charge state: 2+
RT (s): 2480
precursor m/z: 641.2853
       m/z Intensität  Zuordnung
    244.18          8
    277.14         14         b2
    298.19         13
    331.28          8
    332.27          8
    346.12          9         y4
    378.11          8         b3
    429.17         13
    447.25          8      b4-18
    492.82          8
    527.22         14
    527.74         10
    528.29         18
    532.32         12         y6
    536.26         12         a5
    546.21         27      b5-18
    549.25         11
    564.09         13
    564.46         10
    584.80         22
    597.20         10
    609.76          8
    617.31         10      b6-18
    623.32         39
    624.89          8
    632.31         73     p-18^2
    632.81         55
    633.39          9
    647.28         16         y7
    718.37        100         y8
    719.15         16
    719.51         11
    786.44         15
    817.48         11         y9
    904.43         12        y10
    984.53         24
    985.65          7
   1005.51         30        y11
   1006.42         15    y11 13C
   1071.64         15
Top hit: FETSVADADGGGR
How sure: 99%
Formula: C52H80N16O22
Calculated monoisotopic mass: 1280.5633 Da
Backbone bonds with an ion: 7 of 12
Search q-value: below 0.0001
Protein: diacylglycerol O-acyltransferase (AB1Y20_005253, A0AB34J5B1)
Taxon: Prymnesium parvum

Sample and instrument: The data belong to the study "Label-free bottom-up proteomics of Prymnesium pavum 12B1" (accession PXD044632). Species of origin: Prymnesium parvum. Conditions of this sample: strain: 12B1; material: lyophilized cell pellet; extract: tryptic peptides (urea/SDS lysate). Protease: trypsin. The measurements used Orbitrap Fusion as the mass spectrometer and CID for fragmentation. Fragment masses are of low resolution, good to about 0.5 m/z.